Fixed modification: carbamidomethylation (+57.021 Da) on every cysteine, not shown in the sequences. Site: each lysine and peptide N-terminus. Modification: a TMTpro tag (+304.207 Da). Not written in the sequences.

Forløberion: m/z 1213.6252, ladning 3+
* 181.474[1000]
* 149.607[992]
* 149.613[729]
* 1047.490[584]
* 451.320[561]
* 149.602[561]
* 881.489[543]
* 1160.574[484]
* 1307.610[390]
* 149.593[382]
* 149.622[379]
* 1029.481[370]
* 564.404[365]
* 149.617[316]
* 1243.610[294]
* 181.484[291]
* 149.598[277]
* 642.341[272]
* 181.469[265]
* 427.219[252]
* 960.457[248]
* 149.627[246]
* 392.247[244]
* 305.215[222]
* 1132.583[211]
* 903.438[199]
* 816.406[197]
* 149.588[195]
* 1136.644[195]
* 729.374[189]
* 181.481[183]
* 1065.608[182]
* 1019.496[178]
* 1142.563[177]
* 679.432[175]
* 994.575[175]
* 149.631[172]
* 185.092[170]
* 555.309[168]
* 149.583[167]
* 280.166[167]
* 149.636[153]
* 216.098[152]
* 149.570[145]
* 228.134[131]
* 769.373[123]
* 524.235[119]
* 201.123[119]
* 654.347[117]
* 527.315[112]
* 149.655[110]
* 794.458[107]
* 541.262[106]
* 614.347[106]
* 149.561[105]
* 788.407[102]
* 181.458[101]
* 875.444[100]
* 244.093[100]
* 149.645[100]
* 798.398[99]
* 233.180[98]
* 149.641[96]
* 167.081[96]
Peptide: SYSSSSGSLM(ox)PSLENLDLSQVAAISN(deam)DLK
Chance of being right: 0.98
PTMs: oxidation on M10 and deamidation on N26
Elemental formula: C143[13C]14H258N34[15N]4O57S
Calculated mass: 3637.8530 Da
Bond coverage: 18 of 28
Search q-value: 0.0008
Observed mass: 3637.854 Da
Stretches of unproven order: P11-V21
Matched peaks: {"y1": 451.320, "y2": 564.404, "y3": 679.432, "y4": 794.458, "y5": 881.489, "y6": 994.575, "y7": 1065.608, "y8": 1136.644, "b1": 392.247, "b2": 555.309, "b3": 642.341, "b4": 729.374, "b5": 816.406, "b6": 903.438, "b7": 960.457, "b8": 1047.490, "b9": 1160.574, "b10": 1307.610, "b5-H2O": 798.398, "b8-H2O": 1029.481, "b9-H2O": 1142.563, "b10-CH4SO": 1243.610, "a2": 527.315, "a3": 614.347, "a5": 788.407, "a6": 875.444, "a8": 1019.496, "a9": 1132.583, "int(PSLE)": 427.219, "int(PSLEN)": 541.262, "int(PSLENL)": 654.347, "cleaved tag": 305.215}

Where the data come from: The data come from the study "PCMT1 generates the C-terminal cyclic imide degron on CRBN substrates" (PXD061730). Species in the dataset: Homo sapiens and Mus musculus. Sample details: run type: fraction series; material: hippocampus; tmt channels: wild type and Crbn knockout mice (4 each); fraction: 10. Digestion enzyme: trypsin. The instrument in this experiment was Orbitrap Eclipse; ions were fragmented by HCD.